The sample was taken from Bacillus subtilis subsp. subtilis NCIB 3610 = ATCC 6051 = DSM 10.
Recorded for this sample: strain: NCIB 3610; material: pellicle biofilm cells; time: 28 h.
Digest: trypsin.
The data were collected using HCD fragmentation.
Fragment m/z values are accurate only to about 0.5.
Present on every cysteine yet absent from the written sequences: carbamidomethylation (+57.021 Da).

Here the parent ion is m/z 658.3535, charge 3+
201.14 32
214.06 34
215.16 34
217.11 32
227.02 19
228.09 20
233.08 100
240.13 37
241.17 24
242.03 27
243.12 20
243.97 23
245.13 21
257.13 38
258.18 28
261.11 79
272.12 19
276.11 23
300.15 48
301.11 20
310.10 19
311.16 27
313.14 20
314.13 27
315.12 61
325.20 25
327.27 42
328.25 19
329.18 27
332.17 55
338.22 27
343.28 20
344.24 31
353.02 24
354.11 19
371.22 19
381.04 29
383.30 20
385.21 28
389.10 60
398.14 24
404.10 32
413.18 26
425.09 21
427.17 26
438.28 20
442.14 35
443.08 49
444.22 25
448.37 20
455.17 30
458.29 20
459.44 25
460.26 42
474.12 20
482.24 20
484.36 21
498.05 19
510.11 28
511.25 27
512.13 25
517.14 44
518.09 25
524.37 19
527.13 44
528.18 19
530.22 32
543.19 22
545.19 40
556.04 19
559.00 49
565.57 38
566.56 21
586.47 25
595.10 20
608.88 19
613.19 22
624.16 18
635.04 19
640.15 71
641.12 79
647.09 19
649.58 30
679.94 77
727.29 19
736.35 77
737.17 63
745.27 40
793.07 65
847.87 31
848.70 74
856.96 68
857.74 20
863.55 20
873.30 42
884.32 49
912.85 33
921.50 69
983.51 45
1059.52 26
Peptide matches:
- MEQILADIWKEVLGAEK (near certain)
Modifications: none | Formula: C89H145N21O27S | Precursor error: +2.4 ppm | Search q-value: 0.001 | Protein match: Plipastatin synthase subunit D (ppsD, P94459) | Organism: Bacillus subtilis | Measured neutral mass: 1972.039 Da | Order not fixed by the main ion series: A6-I8, E11-V12, G14-A15, E16-K17
Matched peaks: 233.08 [a2], 261.11 [b2], 276.11 [y2], 389.10 [b3], 404.10 [y4], 517.14 [y5], 530.22 [y9++], 679.94 [y12++], 727.29 [y7-H2O or y13-H2O++], 736.35 [y13++], 745.27 [y7], 793.07 [y14++], 856.96 [y15++], 873.30 [y8], 921.50 [y16++], 1059.52 [y9]